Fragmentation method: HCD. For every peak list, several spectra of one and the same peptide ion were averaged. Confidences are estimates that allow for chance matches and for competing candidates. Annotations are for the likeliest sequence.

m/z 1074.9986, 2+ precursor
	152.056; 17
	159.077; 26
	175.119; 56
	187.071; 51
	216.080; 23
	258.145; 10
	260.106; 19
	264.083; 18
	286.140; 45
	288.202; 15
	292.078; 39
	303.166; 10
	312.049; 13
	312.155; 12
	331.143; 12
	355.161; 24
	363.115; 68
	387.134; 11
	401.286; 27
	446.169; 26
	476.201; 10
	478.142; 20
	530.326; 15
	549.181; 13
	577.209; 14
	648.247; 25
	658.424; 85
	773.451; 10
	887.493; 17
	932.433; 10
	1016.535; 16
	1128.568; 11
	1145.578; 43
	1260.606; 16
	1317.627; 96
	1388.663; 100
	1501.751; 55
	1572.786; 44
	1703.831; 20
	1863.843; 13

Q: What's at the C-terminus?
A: Arginine (R).

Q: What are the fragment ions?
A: 175.119 -> y1 +R, 288.202 -> y2 +L, 401.286 -> y3 +I, 530.326 -> y4 +E, 658.424 -> y5 +K, 773.451 -> y6 +D, 887.493 -> y7 +N, 1016.535 -> y8 +E, 1145.578 -> y9 +E, 1260.606 -> y10 +D, 1317.627 -> y11 +G, 1388.663 -> y12 +A, 1501.751 -> y13 +L, 1572.786 -> y14 +A, 1703.831 -> y15 +M, 1863.843 -> y16 +C(+57.02), 932.433 -> y16(2+), 187.071 -> b2 +DA, 286.140 -> b3 +V, 446.169 -> b4 +C(+57.02), 577.209 -> b5 +M, 648.247 -> b6 +A, 159.077 -> a2, 258.145 -> a3, 260.106 -> int VC(+57.02), 264.083 -> int C(+57.02)M-CO, 292.078 -> int C(+57.02)M, 331.143 -> int AVC(+57.02), 363.115 -> int C(+57.02)MA, 476.201 -> int C(+57.02)MAL

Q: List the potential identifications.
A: DAVC(+57.02)MALAGDEENDKEILR
ID confidence: 0.99

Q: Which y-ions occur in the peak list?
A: y1, y2, y3, y4, y5, y6, y7, y8, y9, y10, y11, y12, y13, y14, y15 and y16.